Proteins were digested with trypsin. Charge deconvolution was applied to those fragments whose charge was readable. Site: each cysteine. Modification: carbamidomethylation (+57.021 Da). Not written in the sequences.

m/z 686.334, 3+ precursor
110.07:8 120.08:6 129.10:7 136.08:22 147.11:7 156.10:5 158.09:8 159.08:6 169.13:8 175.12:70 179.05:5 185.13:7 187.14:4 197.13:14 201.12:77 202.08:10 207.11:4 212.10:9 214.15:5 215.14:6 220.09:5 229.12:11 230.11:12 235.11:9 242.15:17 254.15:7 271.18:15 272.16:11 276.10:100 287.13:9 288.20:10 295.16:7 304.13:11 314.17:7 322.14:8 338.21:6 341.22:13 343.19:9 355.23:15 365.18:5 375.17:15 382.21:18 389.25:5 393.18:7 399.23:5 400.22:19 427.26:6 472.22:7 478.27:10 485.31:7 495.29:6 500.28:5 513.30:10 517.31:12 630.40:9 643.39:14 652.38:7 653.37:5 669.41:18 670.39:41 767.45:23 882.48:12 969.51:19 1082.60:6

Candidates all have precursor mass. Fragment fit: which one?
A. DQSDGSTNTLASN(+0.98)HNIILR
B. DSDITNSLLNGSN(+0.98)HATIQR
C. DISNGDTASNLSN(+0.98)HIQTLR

Candidate C.

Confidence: very high, 99%
Ion assignments: 110.07 is imm(H), 158.09 is y1-NH3, 175.12 is y1, 201.12 is a2, 229.12 is b2, 271.18 is y2-NH3, 288.20 is y2, 389.25 is y3, 500.28 is y4-NH3, 517.31 is y4, 630.40 is y5, 767.45 is y6, 882.48 is y7, 969.51 is y8, 1082.60 is y9